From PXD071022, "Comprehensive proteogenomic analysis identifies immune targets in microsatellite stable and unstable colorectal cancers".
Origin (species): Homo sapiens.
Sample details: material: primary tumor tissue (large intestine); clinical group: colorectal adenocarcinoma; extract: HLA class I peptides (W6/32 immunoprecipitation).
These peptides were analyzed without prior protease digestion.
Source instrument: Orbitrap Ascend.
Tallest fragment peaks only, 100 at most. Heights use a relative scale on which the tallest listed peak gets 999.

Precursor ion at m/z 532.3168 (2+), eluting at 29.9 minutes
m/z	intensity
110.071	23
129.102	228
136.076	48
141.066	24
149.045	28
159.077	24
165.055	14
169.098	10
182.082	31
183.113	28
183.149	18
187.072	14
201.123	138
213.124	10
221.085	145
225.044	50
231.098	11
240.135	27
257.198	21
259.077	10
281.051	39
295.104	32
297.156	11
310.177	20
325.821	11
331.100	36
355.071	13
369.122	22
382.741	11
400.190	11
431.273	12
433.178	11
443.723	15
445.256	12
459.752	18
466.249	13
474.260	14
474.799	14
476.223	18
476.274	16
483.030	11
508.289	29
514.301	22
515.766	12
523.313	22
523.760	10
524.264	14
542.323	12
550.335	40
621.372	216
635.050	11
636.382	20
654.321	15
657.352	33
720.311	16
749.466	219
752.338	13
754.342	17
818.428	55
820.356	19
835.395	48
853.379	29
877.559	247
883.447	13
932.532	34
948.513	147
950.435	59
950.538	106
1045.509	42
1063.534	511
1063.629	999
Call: GEKKAYVRL, probability 0.99
Calculated mass: 1062.6186 Da
Backbone bonds with an ion: 5 of 8
Source protein: Large ribosomal subunit protein uL23 (RPL23A, P62750)
Position in protein: 132-140
Organism: Homo sapiens
Peak labels: 550.34 = y4; 621.37 = y5; 749.47 = y6; 877.56 = y7; 187.07 = b2; 514.30 = b5; 932.53 = b8; 297.16 = b3-H2O; 159.08 = a2; 523.31 = precursor-H2O^2+; 1063.63 = precursor; 136.08 = immonium Y